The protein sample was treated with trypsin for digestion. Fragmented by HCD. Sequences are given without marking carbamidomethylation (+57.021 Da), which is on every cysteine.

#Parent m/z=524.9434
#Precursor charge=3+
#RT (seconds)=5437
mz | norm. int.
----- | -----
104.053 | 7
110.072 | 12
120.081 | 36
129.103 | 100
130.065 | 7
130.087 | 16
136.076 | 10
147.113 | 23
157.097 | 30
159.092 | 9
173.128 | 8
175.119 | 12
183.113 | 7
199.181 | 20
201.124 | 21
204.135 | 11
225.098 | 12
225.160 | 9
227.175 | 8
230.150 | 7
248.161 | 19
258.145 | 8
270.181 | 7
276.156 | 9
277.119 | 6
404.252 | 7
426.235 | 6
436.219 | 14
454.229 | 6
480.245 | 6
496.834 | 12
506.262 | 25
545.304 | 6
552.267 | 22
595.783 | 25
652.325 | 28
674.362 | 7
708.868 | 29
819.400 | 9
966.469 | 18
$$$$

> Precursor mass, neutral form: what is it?
1571.808 Da, obtained as 3 × (m/z − 1.00728).

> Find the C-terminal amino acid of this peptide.
Lysine, symbol K.

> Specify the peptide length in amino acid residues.
Peptide length = 12 residues.

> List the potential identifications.
[Carbamyl]-ILLSHFNWDKEK
Estimated probability: 99%

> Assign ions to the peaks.
imm H	110.072
imm F	120.081
a1	129.103
y1-NH3	130.087
y1	147.113
b1	157.097
imm W	159.092
int(LS-CO)	173.128
int(LS-H2O)	183.113
int(LL-CO)	199.181
int(LS)	201.124
int(SH)	225.098
int(LL)	227.175
y2-H2O	258.145
b2	270.181
y2	276.156
y3	404.252
y8++	552.267
y9++	595.783
y10++	652.325
y11++	708.868
y6	819.400
y7	966.469

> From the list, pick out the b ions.
b1 and b2.

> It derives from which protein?
E3 ubiquitin-protein ligase ARIH1 (ARIH1, Q9Y4X5), residues 133 to 144.

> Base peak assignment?
m/z 129.103, ion a1, the first residue (I), charge 1+, minus CO.

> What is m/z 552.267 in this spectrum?
The peak at m/z 552.267 comes from y8++, that is, the last 8 residues (HFNWDKEK), charge 2+.